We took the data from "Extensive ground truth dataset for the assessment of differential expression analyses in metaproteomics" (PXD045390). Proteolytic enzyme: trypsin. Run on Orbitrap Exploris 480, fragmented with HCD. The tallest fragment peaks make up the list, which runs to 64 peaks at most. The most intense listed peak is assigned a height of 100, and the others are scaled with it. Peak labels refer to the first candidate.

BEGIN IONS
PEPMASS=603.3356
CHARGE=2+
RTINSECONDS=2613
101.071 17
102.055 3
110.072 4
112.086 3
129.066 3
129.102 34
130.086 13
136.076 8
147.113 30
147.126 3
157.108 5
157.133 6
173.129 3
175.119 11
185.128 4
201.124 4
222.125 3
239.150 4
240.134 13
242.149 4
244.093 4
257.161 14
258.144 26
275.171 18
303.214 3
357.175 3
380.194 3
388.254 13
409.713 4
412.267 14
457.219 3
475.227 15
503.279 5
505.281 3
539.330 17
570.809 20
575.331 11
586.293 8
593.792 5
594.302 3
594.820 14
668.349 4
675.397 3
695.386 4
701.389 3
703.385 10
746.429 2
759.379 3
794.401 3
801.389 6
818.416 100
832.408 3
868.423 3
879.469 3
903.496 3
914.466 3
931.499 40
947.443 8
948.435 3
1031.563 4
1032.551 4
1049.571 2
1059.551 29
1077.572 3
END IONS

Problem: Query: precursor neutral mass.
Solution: 1204.657 Da, i.e. (m/z − 1.00728) × 2.

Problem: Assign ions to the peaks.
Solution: {"imm(Q)": 101.071, "imm(R-NH3)": 112.086, "y1-H2O": 129.102, "y1-NH3": 130.086, "imm(Y)": 136.076, "y1": 147.113, "int AI-CO": 157.133, "int AI": 185.128, "int IQ": 242.149, "int QD": 244.093, "y2-H2O": 257.161, "y2-NH3": 258.144, "y2": 275.171, "int QDI": 357.175, "y3": 388.254, "b7²⁺": 409.713, "b4": 412.267, "y4": 503.279, "b5": 575.331, "precursor-NH3²⁺": 594.820, "a6": 675.397, "b6": 703.385, "y6": 794.401, "b7-NH3": 801.389, "b7": 818.416, "b8-NH3": 914.466, "b8": 931.499, "y9-H2O": 1031.563, "y9-NH3": 1032.551, "y9": 1049.571, "b9": 1059.551}

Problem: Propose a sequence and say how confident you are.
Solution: {"RAAIYQDIQK": "confident"}

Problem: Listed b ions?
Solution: b4, b5, b6, b7, b8 and b9.

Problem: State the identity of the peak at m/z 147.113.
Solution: The ion at m/z 147.113 is y1, corresponding to the last residue (K), charge 1+.